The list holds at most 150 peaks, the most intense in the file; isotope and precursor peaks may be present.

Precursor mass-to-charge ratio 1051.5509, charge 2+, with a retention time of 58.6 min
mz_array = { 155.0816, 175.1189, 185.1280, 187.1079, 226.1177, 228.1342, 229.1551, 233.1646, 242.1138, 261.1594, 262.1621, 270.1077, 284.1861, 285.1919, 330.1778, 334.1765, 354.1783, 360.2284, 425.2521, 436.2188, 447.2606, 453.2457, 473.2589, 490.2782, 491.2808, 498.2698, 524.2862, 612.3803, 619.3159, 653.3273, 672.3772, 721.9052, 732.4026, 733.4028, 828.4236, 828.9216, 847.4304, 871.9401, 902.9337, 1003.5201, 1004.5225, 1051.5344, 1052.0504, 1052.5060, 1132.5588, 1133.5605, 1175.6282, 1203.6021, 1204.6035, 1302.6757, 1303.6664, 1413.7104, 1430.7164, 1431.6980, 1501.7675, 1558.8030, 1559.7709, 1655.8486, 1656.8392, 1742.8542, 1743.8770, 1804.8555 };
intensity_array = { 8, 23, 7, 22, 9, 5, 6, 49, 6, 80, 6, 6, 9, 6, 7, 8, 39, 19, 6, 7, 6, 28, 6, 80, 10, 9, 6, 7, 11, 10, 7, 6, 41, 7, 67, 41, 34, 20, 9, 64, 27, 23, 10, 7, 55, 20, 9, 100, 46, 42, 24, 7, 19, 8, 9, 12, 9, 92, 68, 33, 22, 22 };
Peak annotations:
175.12	y1
490.28	y4
619.32	y5
732.40	y6
847.43	y7
1003.52	y9
1132.56	y10
1203.60	y11
1302.68	y12
1430.72	y13
1501.77	y14
1558.80	y15
1655.85	y16
828.42	y16++
1742.85	y17
871.94	y17++
261.16	b2
360.23	b3
447.26	b4
672.38	b7
1413.71	y13-NH3
233.16	a2
155.08	int PG
187.11	int VS
226.12	int PGA
228.13	int QV
242.11	int SPG
334.18	int FVS
354.18	int PGAQ
453.25	int PGAQV
524.29	int PGAQVA
262.16	b2 isotope
491.28	y4 isotope
733.40	y6 isotope
828.92	y16++ isotope
1004.52	y9 isotope
1133.56	y10 isotope
1204.60	y11 isotope
1656.84	y16 isotope
Candidate sequences:
* LFVSPGAQVAEGVDLEPFAR (prob. 0.99)
Modified residues: none
Molecular formula: C96H148N24O29
Explained intensity: 84%
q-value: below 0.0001
Protein: Triacylglycerol lipase (MXAN_0869, Q1DDZ3)
Measured neutral mass: 2101.087 Da
Residues the ladder does not order: L1-F2, G12-V13, P17-A19

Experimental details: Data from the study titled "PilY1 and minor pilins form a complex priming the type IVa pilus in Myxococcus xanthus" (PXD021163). The sample derives from Myxococcus xanthus DK 1622. Cleaved with trypsin. The mass spectrometer was Q Exactive.